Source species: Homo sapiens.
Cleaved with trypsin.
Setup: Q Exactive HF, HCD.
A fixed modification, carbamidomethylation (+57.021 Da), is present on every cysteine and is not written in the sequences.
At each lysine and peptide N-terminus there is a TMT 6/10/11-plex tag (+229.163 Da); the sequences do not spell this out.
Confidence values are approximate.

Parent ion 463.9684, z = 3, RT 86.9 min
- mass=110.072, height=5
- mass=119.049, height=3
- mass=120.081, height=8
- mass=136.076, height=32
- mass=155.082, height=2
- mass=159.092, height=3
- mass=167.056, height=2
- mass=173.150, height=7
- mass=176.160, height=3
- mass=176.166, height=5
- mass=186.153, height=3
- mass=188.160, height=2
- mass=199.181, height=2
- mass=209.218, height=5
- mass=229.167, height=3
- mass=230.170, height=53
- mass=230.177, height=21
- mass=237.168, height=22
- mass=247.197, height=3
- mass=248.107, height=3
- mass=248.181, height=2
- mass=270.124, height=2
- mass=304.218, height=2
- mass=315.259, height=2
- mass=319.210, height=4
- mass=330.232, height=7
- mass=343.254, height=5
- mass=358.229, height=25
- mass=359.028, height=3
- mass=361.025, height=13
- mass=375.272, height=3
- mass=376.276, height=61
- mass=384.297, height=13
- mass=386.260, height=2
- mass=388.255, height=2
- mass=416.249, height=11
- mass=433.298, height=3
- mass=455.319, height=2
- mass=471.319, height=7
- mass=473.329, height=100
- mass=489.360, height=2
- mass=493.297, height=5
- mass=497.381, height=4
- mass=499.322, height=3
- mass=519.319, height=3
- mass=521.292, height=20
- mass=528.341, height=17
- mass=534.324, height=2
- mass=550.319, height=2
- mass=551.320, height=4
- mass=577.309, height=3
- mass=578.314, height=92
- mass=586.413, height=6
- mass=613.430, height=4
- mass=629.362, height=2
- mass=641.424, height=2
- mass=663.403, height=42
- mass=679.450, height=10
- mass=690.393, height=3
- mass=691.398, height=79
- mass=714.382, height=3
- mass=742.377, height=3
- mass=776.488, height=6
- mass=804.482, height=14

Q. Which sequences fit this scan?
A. QYGLILPK, probability 0.99

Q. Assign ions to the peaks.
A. 136.076 [immonium Y]; 230.170 [whole tag]; 237.168 [y2 2+]; 330.232 [a1]; 358.229 [b1]; 376.276 [y1]; 455.319 [y2-H2O]; 473.329 [y2]; 493.297 [a2]; 521.292 [b2]; 550.319 [a3]; 578.314 [b3]; 586.413 [y3]; 663.403 [a4]; 691.398 [b4]; 776.488 [a5]; 804.482 [b5]

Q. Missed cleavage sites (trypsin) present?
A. Missed sites: 0.

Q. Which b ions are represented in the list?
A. b1, b2, b3, b4 and b5.

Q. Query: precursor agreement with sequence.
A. m/z calculated: 463.9672. Resulting error: +2.6 ppm.

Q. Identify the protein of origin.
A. Nuclear speckle splicing regulatory protein 1 (NSRP1, Q9H0G5), residues 7 to 14.